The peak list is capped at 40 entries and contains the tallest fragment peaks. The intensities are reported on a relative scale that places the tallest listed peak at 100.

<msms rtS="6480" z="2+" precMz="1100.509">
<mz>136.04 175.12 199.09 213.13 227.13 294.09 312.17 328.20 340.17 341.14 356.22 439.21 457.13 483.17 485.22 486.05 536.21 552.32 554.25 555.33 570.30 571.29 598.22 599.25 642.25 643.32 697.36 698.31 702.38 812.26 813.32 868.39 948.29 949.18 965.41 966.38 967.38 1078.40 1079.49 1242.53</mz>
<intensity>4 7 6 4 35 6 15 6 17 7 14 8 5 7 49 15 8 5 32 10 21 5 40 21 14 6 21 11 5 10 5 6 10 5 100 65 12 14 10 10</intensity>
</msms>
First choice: [Gln->pyro-Glu]-QFPEIVDFYLPPEGC[Carbamidomethyl]SYR (99%)
Modifications: cyclisation to pyroglutamate on the N-terminus and carbamidomethylation on C15; Explained intensity: 67%; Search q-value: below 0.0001; Measured neutral mass: 2199.003 Da
Peak annotations:
* 136.04 = immonium Y
* 175.12 = y1
* 328.20 = a3
* 356.22 = b3
* 457.13 = a4
* 485.22 = b4
* 486.05 = b4 isotope
* 570.30 = a5
* 598.22 = b5
* 642.25 = y5
* 643.32 = y5 isotope
* 697.36 = b6
* 698.31 = b6 isotope
* 812.26 = b7
* 813.32 = b7 isotope
* 868.39 = y7
* 948.29 = y8-NH3
* 949.18 = y8-NH3 isotope
* 965.41 = y8
* 966.38 = y8 isotope
* 1078.40 = y9
* 1079.49 = y9 isotope

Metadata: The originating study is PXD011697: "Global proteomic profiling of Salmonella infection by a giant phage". Biological source: Salmonella phage SPN3US. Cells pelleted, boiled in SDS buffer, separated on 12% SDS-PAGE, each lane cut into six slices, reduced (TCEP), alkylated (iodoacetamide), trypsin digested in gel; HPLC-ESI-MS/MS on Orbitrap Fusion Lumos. Recorded for this sample: material: cells; medium: M9CA medium with glucose. The enzyme used for digestion was trypsin. These spectra were measured on Orbitrap Fusion Lumos. Fragments were measured at unit resolution, so match them within 0.5 m/z.